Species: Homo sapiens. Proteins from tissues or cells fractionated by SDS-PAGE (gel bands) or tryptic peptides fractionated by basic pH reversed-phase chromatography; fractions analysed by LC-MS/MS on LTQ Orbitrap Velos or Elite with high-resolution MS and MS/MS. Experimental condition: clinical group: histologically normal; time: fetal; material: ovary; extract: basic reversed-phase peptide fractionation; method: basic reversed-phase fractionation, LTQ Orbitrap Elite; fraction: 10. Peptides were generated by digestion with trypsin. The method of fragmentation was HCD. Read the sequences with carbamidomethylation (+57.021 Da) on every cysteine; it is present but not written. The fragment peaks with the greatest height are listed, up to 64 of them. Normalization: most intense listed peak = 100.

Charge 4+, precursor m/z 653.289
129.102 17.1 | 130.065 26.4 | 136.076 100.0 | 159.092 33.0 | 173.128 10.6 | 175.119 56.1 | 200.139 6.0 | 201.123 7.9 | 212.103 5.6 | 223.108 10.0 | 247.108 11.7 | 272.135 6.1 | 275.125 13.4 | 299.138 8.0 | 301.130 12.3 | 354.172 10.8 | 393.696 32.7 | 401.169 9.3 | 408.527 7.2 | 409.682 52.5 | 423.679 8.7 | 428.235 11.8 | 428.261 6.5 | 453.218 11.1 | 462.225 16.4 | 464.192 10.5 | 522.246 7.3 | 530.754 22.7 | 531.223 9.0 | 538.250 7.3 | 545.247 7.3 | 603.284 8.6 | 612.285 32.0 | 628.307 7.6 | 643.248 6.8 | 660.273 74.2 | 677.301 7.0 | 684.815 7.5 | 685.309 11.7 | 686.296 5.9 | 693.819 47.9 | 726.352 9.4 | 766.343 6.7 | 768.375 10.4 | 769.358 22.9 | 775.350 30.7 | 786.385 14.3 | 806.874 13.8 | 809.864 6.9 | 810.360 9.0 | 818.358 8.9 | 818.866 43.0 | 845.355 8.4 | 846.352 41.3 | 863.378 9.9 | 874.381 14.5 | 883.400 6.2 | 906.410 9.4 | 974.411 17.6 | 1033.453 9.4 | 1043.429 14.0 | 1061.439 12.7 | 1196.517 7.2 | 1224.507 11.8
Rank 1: (pyro)-QYNRDWQSYYYHHPQDRDR
Confidence: 0.99
Alternative assignments: nothing close
Bond coverage: 11 of 18; Protein's organism: Homo sapiens; Neutral mass: 2609.127 Da
Explained peaks: 136.076 -> imm. Y, 159.092 -> imm. W, 175.119 -> y1, 247.108 -> a2, 272.135 -> y2-H2O, 275.125 -> internal HH, 301.130 -> internal YH, 354.172 -> y8(3+), 393.696 -> y6(2+), 408.527 -> y9(3+), 423.679 -> b6(2+), 428.235 -> y3-H2O, 453.218 -> y7-H2O(2+), 462.225 -> y7(2+), 464.192 -> internal YYH, 522.246 -> y8-NH3(2+), 530.754 -> y8(2+), 531.223 -> b8(2+), 545.247 -> b4, 603.284 -> y9-H2O(2+), 612.285 -> y9(2+), 643.248 -> b5-NH3, 660.273 -> b5, 684.815 -> y10-H2O(2+), 685.309 -> y10-NH3(2+), 693.819 -> y10(2+), 766.343 -> y11-H2O(2+), 768.375 -> y6-H2O, 769.358 -> y6-NH3, 775.350 -> y11(2+), 786.385 -> y6, 809.864 -> y12-H2O(2+), 810.360 -> y12-H2O(2+)+i, 818.358 -> a6, 818.866 -> y12(2+), 846.352 -> b6, 874.381 -> y13-NH3(2+), 906.410 -> y7-NH3, 974.411 -> b7, 1033.453 -> y15(2+), 1043.429 -> b8-H2O, 1061.439 -> b8, 1196.517 -> a9, 1224.507 -> b9